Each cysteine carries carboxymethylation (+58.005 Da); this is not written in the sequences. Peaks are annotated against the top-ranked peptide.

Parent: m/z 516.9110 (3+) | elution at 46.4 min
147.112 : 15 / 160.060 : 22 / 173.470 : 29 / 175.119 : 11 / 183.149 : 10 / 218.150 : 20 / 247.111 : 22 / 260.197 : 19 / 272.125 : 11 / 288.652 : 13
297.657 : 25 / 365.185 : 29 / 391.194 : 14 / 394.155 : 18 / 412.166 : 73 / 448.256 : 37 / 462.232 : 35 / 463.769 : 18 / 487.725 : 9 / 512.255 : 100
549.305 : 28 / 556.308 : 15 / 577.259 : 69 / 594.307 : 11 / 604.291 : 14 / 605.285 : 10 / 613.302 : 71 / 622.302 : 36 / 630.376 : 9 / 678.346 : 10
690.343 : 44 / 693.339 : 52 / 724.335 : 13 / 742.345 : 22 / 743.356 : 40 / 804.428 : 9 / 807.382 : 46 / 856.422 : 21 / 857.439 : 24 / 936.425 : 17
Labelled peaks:
147.11	y1
218.15	y2
365.19	y3
512.26	y4
613.30	y5
742.35	y6
412.17	b3
622.30	b5
693.34	b6
807.38	b7
936.43	b8
448.26	y4-CH4SO
549.31	y5-CH4SO
678.35	y6-CH4SO
724.34	y6-H2O
394.16	b3-H2O
604.29	b5-H2O
247.11	a2
594.31	a5
Possible peptides:
1) CLHPLANETFM[Oxidation]AK [0.99]
Modifications: oxidation on M11
Elemental formula: C67H105N17O21S2
Matched intensity: 58%
Bond coverage: 9 of 12
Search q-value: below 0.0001
Neutral mass: 1547.711 Da
Order taken from the database: C1-H3, P4-L5

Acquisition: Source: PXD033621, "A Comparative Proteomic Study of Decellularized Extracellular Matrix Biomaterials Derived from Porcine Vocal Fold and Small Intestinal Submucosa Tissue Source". The analysed material came from Sus scrofa. The sample: material: vocal fold; treatment: decellularized. For digestion, trypsin was used. Which instrument? Orbitrap Fusion.